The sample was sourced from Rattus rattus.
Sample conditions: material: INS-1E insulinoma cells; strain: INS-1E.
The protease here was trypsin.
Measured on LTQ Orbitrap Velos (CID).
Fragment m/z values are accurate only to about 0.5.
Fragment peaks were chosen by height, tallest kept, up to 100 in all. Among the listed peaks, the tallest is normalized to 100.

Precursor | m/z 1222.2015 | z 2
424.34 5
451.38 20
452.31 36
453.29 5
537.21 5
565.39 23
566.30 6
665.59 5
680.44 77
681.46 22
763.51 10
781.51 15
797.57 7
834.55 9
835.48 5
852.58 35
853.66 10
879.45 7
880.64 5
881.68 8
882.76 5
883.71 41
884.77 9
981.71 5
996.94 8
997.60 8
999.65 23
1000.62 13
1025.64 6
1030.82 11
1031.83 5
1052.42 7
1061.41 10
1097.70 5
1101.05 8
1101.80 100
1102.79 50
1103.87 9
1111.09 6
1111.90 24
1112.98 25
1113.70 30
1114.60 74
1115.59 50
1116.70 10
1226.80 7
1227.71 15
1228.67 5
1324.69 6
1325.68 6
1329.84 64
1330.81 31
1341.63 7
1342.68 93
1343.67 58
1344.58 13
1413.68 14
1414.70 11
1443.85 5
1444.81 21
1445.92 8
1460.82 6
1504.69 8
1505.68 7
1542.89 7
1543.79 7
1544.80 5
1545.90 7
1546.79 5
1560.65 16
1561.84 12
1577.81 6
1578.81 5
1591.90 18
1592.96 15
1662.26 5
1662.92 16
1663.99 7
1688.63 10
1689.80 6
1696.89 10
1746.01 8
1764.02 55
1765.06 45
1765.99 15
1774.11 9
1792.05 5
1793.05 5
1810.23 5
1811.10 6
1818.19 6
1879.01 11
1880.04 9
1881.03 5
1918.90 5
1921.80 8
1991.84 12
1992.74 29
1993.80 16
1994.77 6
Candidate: [iTRAQ8plex]-FLDTAFDLDAFK[iTRAQ8plex]K[iTRAQ8plex]
Probability correct: 99%
Alternatives: none
Chemical formula: C94[13C]21H179N24[15N]3O30
Calculated mass: 2442.3927 Da
Matched intensity: 72%
Backbone bonds with an ion: 12 of 12
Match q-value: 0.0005
Protein match: 2-oxoglutarate dehydrogenase complex component E1 (Ogdh, Q5XI78)
Residues: 1009-1021
Precursor neutral mass: 2442.388 Da
Order not shown by the fragments: none
Fragment assignments: y1 at 451.38, y2 at 883.71, y3 at 1030.82, y4 at 1101.80, y6 at 1329.84, y6 2+ at 665.59, y7 at 1444.81, y8 at 1591.90, y9 at 1662.92, y10 at 1764.02, y11 at 1879.01, b1 at 452.31, b2 at 565.39, b3 at 680.44, b4 at 781.51, b5 at 852.58, b6 at 999.65, b7 at 1114.60, b8 at 1227.71, b9 at 1342.68, b10 at 1413.68, y10-H2O at 1746.01, b4-H2O at 763.51, b5-H2O at 834.55, b9-H2O at 1324.69, b9-NH3 at 1325.68, b11-H2O at 1542.89, b11-NH3 at 1543.79, a1 at 424.34, b1 13C at 453.29, b2 13C at 566.30, b3 13C at 681.46, b5 13C at 853.66, y2 13C at 884.77, b6 13C at 1000.62, y3 13C at 1031.83, y4 13C at 1102.79, b7 13C at 1115.59, b8 13C at 1228.67, y6 13C at 1330.81, b9 13C at 1343.67, b10 13C at 1414.70, y7 13C at 1445.92, b11-NH3 13C at 1544.80, y8 13C at 1592.96, y9 13C at 1663.99, y10 13C at 1765.06, y11 13C at 1880.04